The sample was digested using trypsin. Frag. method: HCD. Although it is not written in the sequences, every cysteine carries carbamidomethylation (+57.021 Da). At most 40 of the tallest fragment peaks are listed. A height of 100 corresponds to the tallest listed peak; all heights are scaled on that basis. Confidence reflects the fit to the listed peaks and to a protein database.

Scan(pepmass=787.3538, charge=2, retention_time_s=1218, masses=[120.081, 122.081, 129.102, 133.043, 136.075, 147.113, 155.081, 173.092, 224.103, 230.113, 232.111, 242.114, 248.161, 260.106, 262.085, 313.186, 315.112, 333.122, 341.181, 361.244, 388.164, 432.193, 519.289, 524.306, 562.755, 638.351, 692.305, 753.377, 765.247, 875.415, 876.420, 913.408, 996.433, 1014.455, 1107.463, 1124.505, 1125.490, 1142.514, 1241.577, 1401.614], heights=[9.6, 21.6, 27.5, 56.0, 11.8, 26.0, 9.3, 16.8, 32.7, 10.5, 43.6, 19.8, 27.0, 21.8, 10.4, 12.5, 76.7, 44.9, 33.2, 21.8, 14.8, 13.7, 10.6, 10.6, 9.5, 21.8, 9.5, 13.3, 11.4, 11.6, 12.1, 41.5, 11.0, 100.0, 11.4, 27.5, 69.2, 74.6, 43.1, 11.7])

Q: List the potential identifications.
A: ATCVQTCDNYLTK
P(correct): 0.99

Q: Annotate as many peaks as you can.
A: 1014.455 y_8; 315.112 b_3-H2O; 1142.514 y_9; 1125.490 y_9-NH3; 133.043 Imm-C(cam); 333.122 b_3; 232.111 int. CV-CO; 1241.577 y_10; 913.408 y_7; 1124.505 y_9-H2O; 129.102 y_1-H2O; 248.161 y_2; 147.113 y_1; 361.244 y_3; 638.351 y_5; 260.106 int. CV; 173.092 b_2; 388.164 int. CVQ; 432.193 b_4; 753.377 y_6; 136.075 Imm-Y; 1401.614 y_11; 524.306 y_4; 230.113 int. QT; 262.085 int. TC; 562.755 y_9-H2O++; 692.305 y_11-H2O++; 155.081 b_2-H2O

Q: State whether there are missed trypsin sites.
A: Zero.